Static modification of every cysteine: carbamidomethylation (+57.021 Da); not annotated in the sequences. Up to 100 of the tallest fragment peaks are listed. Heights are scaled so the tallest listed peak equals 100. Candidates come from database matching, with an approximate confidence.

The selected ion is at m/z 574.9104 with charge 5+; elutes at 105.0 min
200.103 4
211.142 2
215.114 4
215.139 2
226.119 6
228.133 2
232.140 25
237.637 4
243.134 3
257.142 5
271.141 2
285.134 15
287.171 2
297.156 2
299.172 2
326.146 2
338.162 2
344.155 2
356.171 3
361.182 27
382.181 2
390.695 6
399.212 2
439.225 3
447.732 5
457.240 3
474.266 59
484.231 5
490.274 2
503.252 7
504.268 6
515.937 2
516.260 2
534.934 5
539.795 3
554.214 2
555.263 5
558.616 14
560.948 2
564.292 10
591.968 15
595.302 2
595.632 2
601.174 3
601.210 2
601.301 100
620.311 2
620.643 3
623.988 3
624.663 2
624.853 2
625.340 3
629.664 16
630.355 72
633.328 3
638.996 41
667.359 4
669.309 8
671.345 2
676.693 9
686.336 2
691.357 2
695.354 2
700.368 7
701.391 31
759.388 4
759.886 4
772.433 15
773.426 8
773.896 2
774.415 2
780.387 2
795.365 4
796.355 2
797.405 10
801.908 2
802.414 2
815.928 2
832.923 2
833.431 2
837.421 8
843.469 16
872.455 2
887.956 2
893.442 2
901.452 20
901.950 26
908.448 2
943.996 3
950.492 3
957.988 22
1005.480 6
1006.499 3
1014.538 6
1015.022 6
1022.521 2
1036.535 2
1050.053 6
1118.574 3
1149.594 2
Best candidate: HFAQANKPIAAVCHGAQLLAAAGVLEGR [0.99]
Modified residues: only the fixed ones | Protein match: Intracellular protease/amidase/DJ-1/PfpI family (Rmet_0310, Q1LRN0) | Residues: 123-150 | Organism: Cupriavidus metallidurans
Annotation:
| m/z | ion |
|---|---|
| 200.103 | AQ internal |
| 211.142 | PI internal |
| 215.114 | y2-NH3 |
| 215.139 | LE-CO internal |
| 228.133 | AGV internal |
| 232.140 | y2 |
| 237.637 | y4(2+) |
| 243.134 | LE internal |
| 257.142 | a2 |
| 271.141 | AQA internal |
| 285.134 | b2 |
| 287.171 | y5(2+) |
| 299.172 | AAGV internal |
| 338.162 | b3-H2O |
| 344.155 | y3-NH3 |
| 356.171 | b3 |
| 361.182 | y3 |
| 390.695 | b7-NH3(2+) |
| 399.212 | b7(2+) |
| 439.225 | b8-NH3(2+) |
| 447.732 | b8(2+) |
| 457.240 | y4-NH3 |
| 474.266 | y4 |
| 484.231 | b4 |
| 504.268 | b9(2+) |
| 515.937 | b14(3+) |
| 534.934 | b15(3+) |
| 539.795 | b10(2+) |
| 555.263 | b5 |
| 558.616 | b16(3+) |
| 601.301 | b17(3+) |
| 624.853 | b12(2+) |
| 630.355 | y6 |
| 638.996 | b18(3+) |
| 669.309 | b6 |
| 676.693 | b19(3+) |
| 700.368 | b20(3+) |
| 701.391 | y7 |
| 772.433 | y8 |
| 780.387 | b7-NH3 |
| 797.405 | b7 |
| 801.908 | b15(2+) |
| 802.414 | b15(2+)+i |
| 837.421 | b16(2+) |
| 843.469 | y9 |
| 901.452 | b17(2+) |
| 901.950 | b17(2+)+i |
| 957.988 | b18(2+) |
| 1014.538 | b19(2+) |
| 1050.053 | b20(2+) |

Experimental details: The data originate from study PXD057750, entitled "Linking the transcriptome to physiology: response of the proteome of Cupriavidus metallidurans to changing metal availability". Derived from Cupriavidus metallidurans CH34. Sample conditions: medium: Tris-buffered mineral salt medium with sodium gluconate. Digest: trypsin. Setup: Orbitrap Exploris 480, HCD.